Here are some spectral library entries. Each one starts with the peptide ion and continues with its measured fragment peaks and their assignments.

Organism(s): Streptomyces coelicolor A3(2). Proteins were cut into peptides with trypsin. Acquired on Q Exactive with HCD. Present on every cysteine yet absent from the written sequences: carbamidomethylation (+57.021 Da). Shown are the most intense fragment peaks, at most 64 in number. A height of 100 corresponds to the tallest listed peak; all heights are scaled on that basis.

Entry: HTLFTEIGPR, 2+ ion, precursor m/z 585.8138
1170.61 6 [precursor]
1148.60 9
1039.53 8
1033.56 27 [y9]
1011.54 10
1002.32 6
932.51 11 [y8]
912.48 9
856.44 6
855.43 11
819.43 7 [y7]
784.40 7
735.40 8
723.35 11
672.36 28 [y6]
651.38 8
641.37 6
633.36 7
576.80 11 [precursor-H2O++]
571.31 29 [y5]
538.30 10
520.28 8
494.27 5
442.27 71 [y4]
437.25 7
338.18 9
329.19 58 [y3]
320.17 18
312.16 29 [y3-NH3]
294.18 19
272.17 10 [y2]
256.16 11
255.14 20 [y2-NH3]
239.11 22 [b2]
237.13 34
235.13 10
221.10 9 [b2-H2O]
220.11 9
217.12 8
215.14 9 [internal TL]
215.11 7
209.14 7
201.12 25
195.11 7
187.14 7 [internal TL-CO]
185.13 54
175.12 46 [y1]
173.13 84
166.06 8
158.09 6 [y1-NH3]
157.13 66
130.09 6
129.10 89
128.11 6
127.09 10
123.08 9
120.08 86 [immonium F]
115.09 20
112.09 6 [immonium R-NH3]
110.07 100 [immonium H]
109.06 9
103.05 6
102.05 8 [immonium E]
101.07 9
P(correct): 0.99